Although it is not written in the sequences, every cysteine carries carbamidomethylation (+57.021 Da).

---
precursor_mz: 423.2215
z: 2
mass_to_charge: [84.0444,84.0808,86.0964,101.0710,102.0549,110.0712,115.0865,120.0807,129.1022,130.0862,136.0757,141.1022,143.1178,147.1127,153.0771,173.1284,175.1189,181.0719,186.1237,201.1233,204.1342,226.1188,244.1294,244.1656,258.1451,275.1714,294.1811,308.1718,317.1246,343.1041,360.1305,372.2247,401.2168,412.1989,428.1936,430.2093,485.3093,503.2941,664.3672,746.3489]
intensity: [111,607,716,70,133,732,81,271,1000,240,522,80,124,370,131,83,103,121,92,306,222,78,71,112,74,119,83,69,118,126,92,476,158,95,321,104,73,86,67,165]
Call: SIGTN(+0.98)PQK
Reliability: almost certain, 99%
Mods: deamidation on N5
Chemical formula: C35H60N10O14
Monoisotopic mass: 844.4290 Da
Matched intensity: 49%
Bonds covered: 6 of 7
Precursor neutral mass: 844.428 Da
Identified fragments:
84.0444  Q-NH3 immonium
84.0808  K-NH3 immonium
86.0964  L/I immonium
101.0710  Q immonium
129.1022  y1-H2O
130.0862  y1-NH3
147.1127  y1
173.1284  a2
201.1233  b2
244.1294  y4²⁺
258.1451  b3
275.1714  y2
372.2247  y3

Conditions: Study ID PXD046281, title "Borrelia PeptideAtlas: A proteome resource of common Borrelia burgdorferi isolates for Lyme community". Sample: Borreliella burgdorferi. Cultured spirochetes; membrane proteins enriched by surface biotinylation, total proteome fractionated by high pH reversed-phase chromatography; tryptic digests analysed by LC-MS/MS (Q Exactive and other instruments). Experimental condition: run type: fraction series; strain: B31-5A4; extract: total proteome, high pH reversed-phase fractionation; fraction: fraction 13.